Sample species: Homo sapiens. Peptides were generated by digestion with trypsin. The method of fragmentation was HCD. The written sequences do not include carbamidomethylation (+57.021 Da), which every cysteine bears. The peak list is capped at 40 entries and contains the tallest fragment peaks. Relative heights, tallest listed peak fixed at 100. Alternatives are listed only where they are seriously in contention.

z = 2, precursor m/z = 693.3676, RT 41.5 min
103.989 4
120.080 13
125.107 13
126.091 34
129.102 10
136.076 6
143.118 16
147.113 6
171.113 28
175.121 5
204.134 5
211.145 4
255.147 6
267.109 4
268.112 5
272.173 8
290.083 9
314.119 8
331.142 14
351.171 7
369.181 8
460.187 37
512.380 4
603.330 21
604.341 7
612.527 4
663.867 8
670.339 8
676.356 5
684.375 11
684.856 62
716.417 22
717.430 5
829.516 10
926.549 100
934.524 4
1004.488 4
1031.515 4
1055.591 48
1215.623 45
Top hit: [+42.0106]-KCEPIIMTVPR [confident, 99%]
Molecular formula: C60H104N16O17S2 | Monoisotopic mass: 1384.7207 Da | Precursor error: -0.0 ppm | Matched intensity: 70% | Cleavages seen: 7 of 10 | Precursor neutral mass: 1384.721 Da
Fragment assignments:
m/z 175.121: y1
m/z 272.173: y2
m/z 603.330: y5
m/z 716.417: y6
m/z 926.549: y8
m/z 1055.591: y9
m/z 1215.623: y10
m/z 171.113: b1
m/z 331.142: b2
m/z 460.187: b3
m/z 255.147: y2-NH3
m/z 314.119: b2-NH3
m/z 143.118: a1
m/z 684.856: precursor-NH3++
m/z 211.145: int PI
m/z 290.083: int CE